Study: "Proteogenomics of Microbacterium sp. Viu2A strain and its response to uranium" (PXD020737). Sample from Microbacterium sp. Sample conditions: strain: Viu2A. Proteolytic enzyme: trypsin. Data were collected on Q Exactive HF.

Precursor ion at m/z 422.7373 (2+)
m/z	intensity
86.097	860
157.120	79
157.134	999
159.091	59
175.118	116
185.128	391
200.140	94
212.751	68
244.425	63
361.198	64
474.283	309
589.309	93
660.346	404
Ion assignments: y1 (175.118), y2 (361.198), y3 (474.283), y4 (589.309), y5 (660.346), b2 (185.128), a2 (157.134), immonium L/I (86.097), immonium W (159.091)
Match: ALADLWR
How sure: high
PTMs: none; Chemical formula: C39H61N11O10; Calculated monoisotopic mass: 843.4603 Da; Precursor error: -0.3 ppm; Matched intensity: 92%; Cleavages seen: 5 of 6